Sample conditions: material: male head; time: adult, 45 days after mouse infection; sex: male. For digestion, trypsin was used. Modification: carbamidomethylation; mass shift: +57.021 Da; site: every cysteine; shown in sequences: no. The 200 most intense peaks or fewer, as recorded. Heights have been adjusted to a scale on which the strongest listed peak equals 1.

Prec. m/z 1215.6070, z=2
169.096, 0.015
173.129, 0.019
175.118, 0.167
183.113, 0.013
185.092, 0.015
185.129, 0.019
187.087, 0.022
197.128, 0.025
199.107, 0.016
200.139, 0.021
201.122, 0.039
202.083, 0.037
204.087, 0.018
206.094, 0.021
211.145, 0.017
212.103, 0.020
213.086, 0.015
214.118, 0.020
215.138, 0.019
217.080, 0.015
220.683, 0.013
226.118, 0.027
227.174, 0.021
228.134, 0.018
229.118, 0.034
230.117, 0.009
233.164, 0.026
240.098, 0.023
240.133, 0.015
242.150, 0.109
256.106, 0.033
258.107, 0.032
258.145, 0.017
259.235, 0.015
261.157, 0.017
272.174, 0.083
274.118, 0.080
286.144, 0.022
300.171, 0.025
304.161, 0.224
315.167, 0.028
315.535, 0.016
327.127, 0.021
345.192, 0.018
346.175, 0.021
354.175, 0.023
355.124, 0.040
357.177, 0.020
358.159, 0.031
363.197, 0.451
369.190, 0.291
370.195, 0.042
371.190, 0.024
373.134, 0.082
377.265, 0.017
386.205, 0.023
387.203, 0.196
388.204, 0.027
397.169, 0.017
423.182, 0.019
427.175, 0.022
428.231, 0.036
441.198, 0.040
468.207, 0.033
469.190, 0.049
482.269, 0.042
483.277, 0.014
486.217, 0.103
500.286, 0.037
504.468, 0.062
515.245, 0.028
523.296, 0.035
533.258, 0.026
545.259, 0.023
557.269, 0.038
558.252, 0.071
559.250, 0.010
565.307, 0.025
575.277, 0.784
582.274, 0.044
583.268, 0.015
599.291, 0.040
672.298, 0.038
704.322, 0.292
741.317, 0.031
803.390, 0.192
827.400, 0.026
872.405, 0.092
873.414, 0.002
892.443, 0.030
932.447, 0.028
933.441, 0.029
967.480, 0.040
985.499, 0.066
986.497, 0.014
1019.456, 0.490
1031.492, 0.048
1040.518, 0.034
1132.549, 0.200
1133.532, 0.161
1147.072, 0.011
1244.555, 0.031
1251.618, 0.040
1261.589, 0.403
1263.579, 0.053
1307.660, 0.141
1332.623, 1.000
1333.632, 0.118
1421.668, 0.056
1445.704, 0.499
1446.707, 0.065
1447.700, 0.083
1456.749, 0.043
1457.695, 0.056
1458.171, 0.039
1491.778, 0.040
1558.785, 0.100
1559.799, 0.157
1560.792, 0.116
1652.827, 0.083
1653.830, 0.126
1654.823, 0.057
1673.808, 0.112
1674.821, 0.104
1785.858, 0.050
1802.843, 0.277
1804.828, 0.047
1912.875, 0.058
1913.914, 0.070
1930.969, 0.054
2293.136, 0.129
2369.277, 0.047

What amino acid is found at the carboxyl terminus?
Arginine, R.

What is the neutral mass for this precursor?
2429.199 Da, where the mass equals 2 times (m/z − 1.00728).

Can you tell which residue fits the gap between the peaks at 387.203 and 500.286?
A gap of 113.083 fits leucine or isoleucine (L/I), residue mass 113.084.

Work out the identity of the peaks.
y1 at 175.118 | y3 at 363.197 | y5 at 575.277 | y6 at 704.322 | y7 at 803.390 | y9 at 1019.456 | y10 at 1132.549 | y11 at 1261.589 | y12 at 1332.623 | y13 at 1445.704 | y14 at 1558.785 | y15 at 1673.808 | y16 at 1802.843 | b2 at 201.122 | b3 at 387.203 | b4 at 500.286 | b7 at 872.405 | b8 at 985.499 | y3-H2O at 345.192 | y3-NH3 at 346.175 | y5-H2O at 557.269 | y5-NH3 at 558.252 | y11-NH3 at 1244.555 | y16-NH3 at 1785.858 | y17-NH3 at 1913.914 | b2-H2O at 183.113 | b3-H2O at 369.190 | b4-H2O at 482.269 | b8-H2O at 967.480 | a2 at 173.129 | internal PD-CO at 185.092 | internal IA at 185.129 | internal PD at 213.086 | internal SE at 217.080 | internal LI at 227.174 | internal DL at 229.118 | internal QE-H2O at 240.098 | internal LQ at 242.150 | internal SW-H2O at 256.106 | internal QE at 258.107 | internal WL-CO at 272.174 | internal SW at 274.118 | internal WL at 300.171 | internal QED-H2O at 355.124 | internal EDL at 358.159 | internal LQE at 371.190 | internal QED at 373.134 | internal WLQ at 428.231 | internal VEPD at 441.198 | internal LQED at 486.217 | b3-H2O+i at 370.195 | b3+i at 388.204 | b4-H2O+i at 483.277 | y5-NH3+i at 559.250 | b7+i at 873.414 | b8+i at 986.497 | y12+i at 1333.632 | y13+i at 1446.707 | y13+2i at 1447.700 | y14+i at 1559.799 | y14+2i at 1560.792 | y15+i at 1674.821

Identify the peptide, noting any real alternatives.
* LSWLQEDLIAEISEVEPDTSR 0.99